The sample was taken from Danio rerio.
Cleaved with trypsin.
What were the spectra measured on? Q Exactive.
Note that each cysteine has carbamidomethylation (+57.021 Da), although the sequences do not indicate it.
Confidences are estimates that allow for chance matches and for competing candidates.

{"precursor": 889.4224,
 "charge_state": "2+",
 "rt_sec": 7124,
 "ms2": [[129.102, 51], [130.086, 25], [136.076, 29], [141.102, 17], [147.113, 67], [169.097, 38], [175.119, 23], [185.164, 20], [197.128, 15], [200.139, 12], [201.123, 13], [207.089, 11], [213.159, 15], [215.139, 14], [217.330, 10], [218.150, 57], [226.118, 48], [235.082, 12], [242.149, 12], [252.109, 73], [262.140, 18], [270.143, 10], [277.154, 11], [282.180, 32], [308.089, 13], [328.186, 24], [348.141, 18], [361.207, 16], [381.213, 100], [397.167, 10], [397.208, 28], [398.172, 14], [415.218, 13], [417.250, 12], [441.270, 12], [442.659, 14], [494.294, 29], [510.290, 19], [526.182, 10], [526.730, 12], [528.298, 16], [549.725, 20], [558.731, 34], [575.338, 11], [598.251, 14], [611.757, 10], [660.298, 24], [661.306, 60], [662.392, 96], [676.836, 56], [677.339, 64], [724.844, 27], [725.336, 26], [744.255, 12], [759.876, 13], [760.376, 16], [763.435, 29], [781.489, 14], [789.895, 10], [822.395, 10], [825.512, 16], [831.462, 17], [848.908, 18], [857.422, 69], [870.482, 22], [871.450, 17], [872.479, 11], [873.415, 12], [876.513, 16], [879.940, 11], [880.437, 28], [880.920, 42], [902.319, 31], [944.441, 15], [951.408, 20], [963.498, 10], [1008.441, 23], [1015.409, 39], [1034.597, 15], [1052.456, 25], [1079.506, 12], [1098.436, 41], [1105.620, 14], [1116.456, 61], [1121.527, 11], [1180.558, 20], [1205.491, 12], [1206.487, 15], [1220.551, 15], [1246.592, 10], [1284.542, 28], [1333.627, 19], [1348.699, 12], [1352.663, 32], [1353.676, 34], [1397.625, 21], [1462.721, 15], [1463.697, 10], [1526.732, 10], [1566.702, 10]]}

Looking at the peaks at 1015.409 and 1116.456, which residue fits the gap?
The gap is 101.047, which matches threonine (T), residue mass 101.048.

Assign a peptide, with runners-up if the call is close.
HNNCM[+15.9949]ASALTPAIYAK
P(correct): 0.99

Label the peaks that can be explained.
147.113 [y1 +K], 218.150 [y2 +A], 381.213 [y3 +Y], 494.294 [y4 +I], 662.392 [y6 +PA], 763.435 [y7 +T], 876.513 [y8 +L], 1105.620 [y11 +ASA], 1526.732 [y14 +NCM[+15.9949]], 252.109 [b2 +HN], 526.182 [b4 +NC], 744.255 [b6 +M[+15.9949]A], 902.319 [b8 +SA], 1015.409 [b9 +L], 1116.456 [b10 +T], 558.731 [b10^2], 1284.542 [b12 +PA], 1397.625 [b13 +I], 129.102 [y1-18], 130.086 [y1-17], 200.139 [y2-18], 201.123 [y2-17], 1348.699 [y13-64], 235.082 [b2-17], 348.141 [b3-18], 442.659 [b8-18^2], 951.408 [b9-64], 1052.456 [b10-64], 1098.436 [b10-18], 549.725 [b10-18^2], 598.251 [b11-18^2], 1220.551 [b12-64], 1333.627 [b13-64], 857.422 [p-64^2], 141.102 [internal PA-28], 169.097 [internal PA], 197.128 [internal LT-18], 215.139 [internal LT], 270.143 [internal TPA], 277.154 [internal IY], 282.180 [internal PAI], 136.076 [imm. Y]

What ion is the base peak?
m/z: 381.213 | Ion: y3 | Description: the last 3 residues (YAK), charge 1+

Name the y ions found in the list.
y1, y2, y3, y4, y6, y7, y8, y11 and y14.